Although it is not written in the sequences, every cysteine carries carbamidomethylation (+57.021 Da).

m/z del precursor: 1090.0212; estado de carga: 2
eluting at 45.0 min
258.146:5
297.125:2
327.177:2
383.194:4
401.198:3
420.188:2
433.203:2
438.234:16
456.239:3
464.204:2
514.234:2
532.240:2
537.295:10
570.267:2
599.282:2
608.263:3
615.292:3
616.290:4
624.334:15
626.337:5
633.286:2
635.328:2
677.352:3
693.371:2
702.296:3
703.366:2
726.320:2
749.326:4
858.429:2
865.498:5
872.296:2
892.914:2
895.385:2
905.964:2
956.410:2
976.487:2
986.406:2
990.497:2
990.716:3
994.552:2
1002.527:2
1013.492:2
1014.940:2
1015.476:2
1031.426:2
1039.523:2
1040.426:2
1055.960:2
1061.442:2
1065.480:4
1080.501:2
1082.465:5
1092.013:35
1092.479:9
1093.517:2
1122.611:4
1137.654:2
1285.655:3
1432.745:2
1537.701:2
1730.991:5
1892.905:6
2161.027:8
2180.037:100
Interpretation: AESLMTDFYQQQISVYQK
Match confidence: 0.90
Theoretical neutral mass: 2178.0303 Da
Explained intensity: 20%
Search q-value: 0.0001
Assignments: y3 (438.23), y5 (624.33), y4 (537.30), y2-NH3 (258.15), b4-H2O (383.19), b4 (401.20), b6-H2O (615.29), b5-H2O (514.23), b8 (895.39), b13-H2O (1537.70), b9-H2O (1040.43), b6 (633.29), b5 (532.24), y8-NH3 (976.49)

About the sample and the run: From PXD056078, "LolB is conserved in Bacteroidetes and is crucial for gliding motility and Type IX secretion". Source species: Flavobacterium johnsoniae. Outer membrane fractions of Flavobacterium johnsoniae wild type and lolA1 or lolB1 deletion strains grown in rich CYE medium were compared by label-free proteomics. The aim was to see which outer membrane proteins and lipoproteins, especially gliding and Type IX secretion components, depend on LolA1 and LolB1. The sample was digested using trypsin. The instrument used was timsTOF Pro.